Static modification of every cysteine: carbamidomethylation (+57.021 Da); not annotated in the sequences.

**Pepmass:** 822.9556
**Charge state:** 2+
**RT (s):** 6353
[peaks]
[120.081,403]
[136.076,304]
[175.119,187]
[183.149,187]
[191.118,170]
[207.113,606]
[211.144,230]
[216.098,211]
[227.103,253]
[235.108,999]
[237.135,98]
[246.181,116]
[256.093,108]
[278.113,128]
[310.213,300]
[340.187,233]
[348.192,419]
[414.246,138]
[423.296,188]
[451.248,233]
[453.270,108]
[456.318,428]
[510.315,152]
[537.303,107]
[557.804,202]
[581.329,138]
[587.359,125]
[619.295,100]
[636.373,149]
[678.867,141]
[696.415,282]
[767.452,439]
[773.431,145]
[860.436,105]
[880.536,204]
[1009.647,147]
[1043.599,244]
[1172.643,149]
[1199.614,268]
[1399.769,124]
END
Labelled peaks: 120.08: immonium F, 216.10: b2, 246.18: y2, 256.09: b3-NH3, 456.32: y4, 587.36: y5, 1009.65: y9
Potential peptides:
1. SQGSEFPIVIMPIVK - 90%
Molecular formula: C76H125N17O21S
Monoisotopic mass: 1643.8957 Da
Mass error: +0.6 ppm
Share of listed intensity explained: 17%
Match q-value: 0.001
Neutral mass: 1643.897 Da
Order taken from the database: S1-Q2, G3-F6, P7-I10, P12-I13, V14-K15

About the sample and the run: Sample: Staphylococcus aureus. Proteolysis: trypsin. Analysis was carried out on Q Exactive HF.